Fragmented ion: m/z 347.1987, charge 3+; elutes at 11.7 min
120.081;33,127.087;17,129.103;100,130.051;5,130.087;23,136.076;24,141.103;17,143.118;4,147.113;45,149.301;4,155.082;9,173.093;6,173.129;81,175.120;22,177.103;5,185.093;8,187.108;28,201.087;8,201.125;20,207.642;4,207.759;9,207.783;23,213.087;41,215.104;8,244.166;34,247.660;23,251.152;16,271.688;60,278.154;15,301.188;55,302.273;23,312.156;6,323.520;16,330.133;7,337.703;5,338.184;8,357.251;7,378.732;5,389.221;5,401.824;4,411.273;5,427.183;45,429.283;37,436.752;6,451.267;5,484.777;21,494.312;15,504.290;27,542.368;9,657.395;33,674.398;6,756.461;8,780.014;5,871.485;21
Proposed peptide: APDVDIKGPK (prob. 0.90) or GPEVDIKGPK (prob. 0.10)
Different peptides fit this precursor.
Modified residues: none | Molecular formula: C46H78N12O15 | Theoretical neutral mass: 1038.5710 Da | Mass error: +3.2 ppm | Share of listed intensity explained: 51% | From protein: Neuroblast differentiation-associated protein AHNAK (AHNAK, Q09666) | Location: 1482-1491 | Observed mass: 1038.574 Da | Order not fixed by the main ion series: none
Identified fragments (best match):
120.081;33 [?],127.087;17 [?],129.103;100 [y1-H2O],130.051;5 [?],130.087;23 [y1-NH3],136.076;24 [?],141.103;17 [a2],143.118;4 [?],147.113;45 [y1],149.301;4 [?],155.082;9 [?],173.093;6 [?],173.129;81 [?],175.120;22 [?],177.103;5 [?],185.093;8 [?],187.108;28 [?],201.087;8 [?],201.125;20 [?],207.642;4 [?],207.759;9 [?],207.783;23 [?],213.087;41 [?],215.104;8 [?],244.166;34 [y2],247.660;23 [?],251.152;16 [?],271.688;60 [y5 2+],278.154;15 [?],301.188;55 [y3],302.273;23 [?],312.156;6 [int. PDV],323.520;16 [y9 3+],330.133;7 [int. DVD],337.703;5 [?],338.184;8 [?],357.251;7 [?],378.732;5 [y7 2+],389.221;5 [?],401.824;4 [?],411.273;5 [y4-H2O],427.183;45 [int. PDVD],429.283;37 [y4],436.752;6 [?],451.267;5 [?],484.777;21 [y9 2+],494.312;15 [?],504.290;27 [?],542.368;9 [y5],657.395;33 [y6],674.398;6 [?],756.461;8 [y7],780.014;5 [?],871.485;21 [y8]

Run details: The sample was sourced from Homo sapiens. Sample details: material: sural nerve. Protease used: trypsin. Fragmentation: HCD; instrument: Q Exactive HF.